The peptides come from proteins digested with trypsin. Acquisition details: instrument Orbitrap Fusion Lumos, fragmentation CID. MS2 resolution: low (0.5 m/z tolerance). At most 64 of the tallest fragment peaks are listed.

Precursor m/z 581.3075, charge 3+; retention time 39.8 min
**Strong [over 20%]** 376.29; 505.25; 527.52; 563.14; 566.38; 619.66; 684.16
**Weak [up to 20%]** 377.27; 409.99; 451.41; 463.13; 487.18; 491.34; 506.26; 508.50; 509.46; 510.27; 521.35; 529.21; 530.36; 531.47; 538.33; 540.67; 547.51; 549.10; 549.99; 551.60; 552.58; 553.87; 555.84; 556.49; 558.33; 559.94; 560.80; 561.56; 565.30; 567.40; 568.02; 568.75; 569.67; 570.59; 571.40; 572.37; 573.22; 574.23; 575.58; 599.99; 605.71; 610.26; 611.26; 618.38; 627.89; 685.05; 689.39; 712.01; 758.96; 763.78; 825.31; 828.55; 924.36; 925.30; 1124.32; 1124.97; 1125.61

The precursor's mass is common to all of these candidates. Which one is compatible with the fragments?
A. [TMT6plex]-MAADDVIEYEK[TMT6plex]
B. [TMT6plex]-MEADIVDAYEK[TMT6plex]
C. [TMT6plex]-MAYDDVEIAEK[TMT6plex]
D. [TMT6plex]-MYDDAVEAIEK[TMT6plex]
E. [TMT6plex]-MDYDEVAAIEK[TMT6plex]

Answer: D, [TMT6plex]-MYDDAVEAIEK[TMT6plex]. Ion matches (b and y): 5 for A, 3 for B, 7 for C, 10 for D and 6 for E.

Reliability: high, 99%
Peak assignments: 376.29 -> y(1) | 377.27 -> y(1)+i | 463.13 -> b(6)^2 | 505.25 -> y(2) | 527.52 -> b(7)^2 | 552.58 -> y(8)^2 | 563.14 -> b(8)^2 | 618.38 -> y(3) | 619.66 -> b(9)^2 | 684.16 -> b(10)^2 | 689.39 -> y(4) | 825.31 -> b(5) | 924.36 -> b(6)